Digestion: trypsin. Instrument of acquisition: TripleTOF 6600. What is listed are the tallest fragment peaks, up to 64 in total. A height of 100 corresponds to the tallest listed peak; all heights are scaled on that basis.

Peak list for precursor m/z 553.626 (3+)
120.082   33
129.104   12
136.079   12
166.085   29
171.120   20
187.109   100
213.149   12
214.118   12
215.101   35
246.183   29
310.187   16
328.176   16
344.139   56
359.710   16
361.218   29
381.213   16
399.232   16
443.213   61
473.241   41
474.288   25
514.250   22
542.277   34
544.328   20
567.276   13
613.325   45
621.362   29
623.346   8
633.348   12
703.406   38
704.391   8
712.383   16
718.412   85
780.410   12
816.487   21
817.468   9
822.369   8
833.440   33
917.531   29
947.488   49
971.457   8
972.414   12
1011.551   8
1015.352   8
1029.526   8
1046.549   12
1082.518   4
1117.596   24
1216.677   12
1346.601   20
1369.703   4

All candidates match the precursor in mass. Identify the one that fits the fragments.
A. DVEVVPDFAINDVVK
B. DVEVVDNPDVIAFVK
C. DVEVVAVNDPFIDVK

Final answer: C, DVEVVAVNDPFIDVK. Count of matched b and y ions: 7 for A, 8 for B and 16 for C.

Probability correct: 99%
Interpreted peaks:
120.082,imm F
187.109,a2
214.118,int VN
215.101,b2
246.183,y2
344.139,b3
359.710,y6^2
443.213,b4
473.241,int DPFI
474.288,y4
542.277,b5
613.325,b6
621.362,y5
712.383,b7
718.412,y6
833.440,y7
947.488,y8
1029.526,y9-NH3
1046.549,y9
1117.596,y10
1216.677,y11